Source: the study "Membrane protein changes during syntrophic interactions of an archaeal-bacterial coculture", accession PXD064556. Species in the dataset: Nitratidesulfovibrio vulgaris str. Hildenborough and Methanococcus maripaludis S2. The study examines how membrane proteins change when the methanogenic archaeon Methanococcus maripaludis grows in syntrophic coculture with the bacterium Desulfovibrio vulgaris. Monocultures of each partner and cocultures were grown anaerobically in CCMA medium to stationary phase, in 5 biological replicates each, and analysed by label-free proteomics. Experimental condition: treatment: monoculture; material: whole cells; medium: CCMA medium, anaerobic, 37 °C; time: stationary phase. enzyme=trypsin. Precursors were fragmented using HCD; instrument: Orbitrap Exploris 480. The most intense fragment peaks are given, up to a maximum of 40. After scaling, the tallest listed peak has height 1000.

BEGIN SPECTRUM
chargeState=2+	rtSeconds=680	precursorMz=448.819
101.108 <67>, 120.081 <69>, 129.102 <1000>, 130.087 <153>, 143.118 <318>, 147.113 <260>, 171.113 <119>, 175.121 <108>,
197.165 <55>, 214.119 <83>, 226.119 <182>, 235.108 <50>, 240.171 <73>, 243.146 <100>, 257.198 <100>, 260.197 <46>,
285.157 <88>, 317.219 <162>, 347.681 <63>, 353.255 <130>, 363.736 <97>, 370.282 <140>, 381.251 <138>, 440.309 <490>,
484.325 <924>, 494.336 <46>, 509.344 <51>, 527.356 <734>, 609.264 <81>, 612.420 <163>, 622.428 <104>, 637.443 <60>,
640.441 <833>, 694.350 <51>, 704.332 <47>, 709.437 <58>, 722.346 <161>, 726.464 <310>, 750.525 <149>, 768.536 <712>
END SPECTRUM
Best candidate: KKLPIGLK 99%
Mods: none
Molecular formula: C43H81N11O9
Theoretical neutral mass: 895.6219 Da
Share of listed intensity explained: 66%
Backbone bonds with an ion: 6 of 7
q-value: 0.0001
Organism: Methanococcus maripaludis
Neutral mass: 895.623 Da
Residues the ladder does not order: P4-I5
Assigned peaks: 129.10 [y1-H2O], 640.44 [y6], 527.36 [y5], 768.54 [y7], 440.31 [precursor-NH3^2+], 143.12 [IG-CO internal], 147.11 [y1], 317.22 [y3], 130.09 [y1-NH3], 750.53 [b7], 370.28 [b3], 381.25 [LPIG internal], 353.26 [b3-NH3], 171.11 [IG internal], 257.20 [b2], 240.17 [b2-NH3], 101.11 [a1], 637.44 [b6], 260.20 [y2]